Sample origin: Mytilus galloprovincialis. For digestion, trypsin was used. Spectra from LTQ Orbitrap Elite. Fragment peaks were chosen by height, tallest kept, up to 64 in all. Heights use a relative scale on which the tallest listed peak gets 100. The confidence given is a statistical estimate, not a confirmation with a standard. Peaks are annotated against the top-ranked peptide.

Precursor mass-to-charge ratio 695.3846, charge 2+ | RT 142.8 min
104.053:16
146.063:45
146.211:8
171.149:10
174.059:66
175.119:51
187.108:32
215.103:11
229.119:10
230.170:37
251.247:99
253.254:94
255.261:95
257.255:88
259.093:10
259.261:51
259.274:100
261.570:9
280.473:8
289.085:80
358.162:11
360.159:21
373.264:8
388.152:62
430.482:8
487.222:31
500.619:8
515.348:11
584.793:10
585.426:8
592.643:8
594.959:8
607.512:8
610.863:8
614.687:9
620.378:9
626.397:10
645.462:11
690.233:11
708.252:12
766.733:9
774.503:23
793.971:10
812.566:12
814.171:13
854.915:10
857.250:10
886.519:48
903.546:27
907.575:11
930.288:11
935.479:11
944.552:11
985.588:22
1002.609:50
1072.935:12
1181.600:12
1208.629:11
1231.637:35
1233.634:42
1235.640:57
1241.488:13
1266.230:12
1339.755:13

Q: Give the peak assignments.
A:
| m/z | ion |
|---|---|
| 289.09 | b2 |
| 174.06 | b1 |
| 388.15 | b3 |
| 175.12 | y1 |
| 1002.61 | y6 |
| 886.52 | y5-NH3 |
| 146.06 | a1 |
| 230.17 | intact tag |
| 487.22 | b4 |
| 903.55 | y5 |
| 774.50 | y4 |
| 985.59 | y6-NH3 |
| 360.16 | a3 |
| 104.05 | Imm-M |
| 358.16 | VEE internal |
| 645.46 | y3 |
| 515.35 | y2-NH3 |

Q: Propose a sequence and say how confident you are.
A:
  [Acetyl]-MDVVEELK[TMT6plex]R [near certain, 99%]